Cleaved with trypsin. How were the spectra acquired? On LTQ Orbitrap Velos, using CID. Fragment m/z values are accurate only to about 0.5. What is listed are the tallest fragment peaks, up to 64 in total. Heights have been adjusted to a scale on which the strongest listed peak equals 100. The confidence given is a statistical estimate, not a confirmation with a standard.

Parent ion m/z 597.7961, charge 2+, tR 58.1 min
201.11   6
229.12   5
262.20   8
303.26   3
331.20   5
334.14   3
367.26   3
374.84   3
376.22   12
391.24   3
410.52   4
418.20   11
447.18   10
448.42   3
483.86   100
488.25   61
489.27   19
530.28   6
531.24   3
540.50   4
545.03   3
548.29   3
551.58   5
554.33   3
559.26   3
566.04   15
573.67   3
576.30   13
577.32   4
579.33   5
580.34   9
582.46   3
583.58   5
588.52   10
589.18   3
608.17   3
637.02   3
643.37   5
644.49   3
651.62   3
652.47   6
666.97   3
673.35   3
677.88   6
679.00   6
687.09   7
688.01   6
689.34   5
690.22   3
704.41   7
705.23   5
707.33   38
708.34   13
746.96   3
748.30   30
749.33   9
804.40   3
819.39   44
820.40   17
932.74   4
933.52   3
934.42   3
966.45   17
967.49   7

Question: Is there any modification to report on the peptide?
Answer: Yes, oxidation on M5.

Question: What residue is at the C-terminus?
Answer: R = arginine.

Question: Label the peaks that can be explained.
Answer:
483.86  y8++
488.25  y4
819.39  y7
707.33  b6
748.30  y6
489.27  y4 isotope
820.40  y7 isotope
966.45  y8
708.34  b6 isotope
576.30  b5-H2O
376.22  b3
447.18  b4
749.33  y6 isotope
262.20  y2
967.49  y8 isotope
201.11  a2
229.12  b2
689.34  b6-H2O
577.32  b5-H2O isotope
391.24  y3
804.40  b7
690.22  b6-H2O isotope

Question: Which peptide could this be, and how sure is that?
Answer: DLFAM[Oxidation]LPESR
Certainty: 99%

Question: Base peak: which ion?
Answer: The peak at m/z 483.86 is y8++: the last 8 residues (FAMLPESR), charge 2+.

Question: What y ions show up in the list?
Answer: y2, y3, y4, y6, y7 and y8.

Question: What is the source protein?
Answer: UvrABC system protein A (GRAN_2495, A0A4Q0T105, Granulicella sibirica), residues 727 to 736.